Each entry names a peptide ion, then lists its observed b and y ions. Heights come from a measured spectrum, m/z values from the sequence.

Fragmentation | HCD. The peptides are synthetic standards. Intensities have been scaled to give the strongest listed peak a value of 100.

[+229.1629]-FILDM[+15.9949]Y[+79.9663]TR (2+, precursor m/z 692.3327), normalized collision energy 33
175.119	38	y1
276.167	10	y2
377.239	64	b1
490.323	45	b2
519.196	7	y3
603.407	25	b3
666.232	37	y4
718.434	100	b4
781.259	8	y5
865.469	8	b5
894.343	10	y6
1007.427	8	y7
1108.499	3	b6
1209.546	5	b7

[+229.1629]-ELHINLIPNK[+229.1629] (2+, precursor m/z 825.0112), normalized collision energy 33
359.213	18	b1
376.276	11	y1
418.745	5	b5++
472.297	20	b2
475.287	2	b6++
490.319	3	y2
587.371	100	y3
589.366	1	y8++
609.356	28	b3
645.908	2	y9++
700.456	15	y4
722.440	15	b4
813.540	5	y5
836.483	15	b5
927.582	13	y6
949.567	22	b6
1040.667	7	y7
1062.651	25	b7
1177.725	5	y8
1273.747	1	b9
1290.810	2	y9

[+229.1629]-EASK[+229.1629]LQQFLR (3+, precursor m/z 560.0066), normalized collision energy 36
175.119	85	y1
359.213	15	b1
437.774	31	b4++
494.316	31	b5++
558.345	54	b6++
563.330	8	y4
622.374	100	b7++
624.885	8	y8++
660.404	38	y9++
691.389	8	y5
695.908	69	b8++
752.450	54	b9++

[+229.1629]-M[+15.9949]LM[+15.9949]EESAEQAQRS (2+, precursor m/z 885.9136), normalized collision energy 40
262.151	20	y2
377.206	47	b1
390.210	19	y3
461.247	26	y4
490.290	13	b2
589.305	100	y5
637.325	4	b3
718.348	19	y6
766.368	9	b4
789.385	54	y7
876.417	84	y8
895.410	4	b5
982.442	4	b6
1005.460	73	y9
1053.479	9	b7
1134.502	67	y10

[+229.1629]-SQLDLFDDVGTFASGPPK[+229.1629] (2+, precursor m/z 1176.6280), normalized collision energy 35
317.202	17	b1
376.276	31	y1
445.261	27	b2
473.328	20	y2
558.345	19	b3
570.381	71	y3
627.403	59	y4
673.372	100	b4
714.435	41	y5
785.472	25	y6
786.456	40	b5
932.540	14	y7
933.524	26	b6
1033.588	8	y8
1048.551	36	b7
1090.609	27	y9
1163.578	55	b8
1189.678	19	y10
1262.647	19	b9
1304.705	17	y11
1319.668	7	b10
1419.732	9	y12
1420.716	17	b11
1566.800	8	y13
1567.784	15	b12
1638.821	8	b13
1679.884	9	y14
1725.853	5	b14
1782.875	7	b15
1907.995	2	y16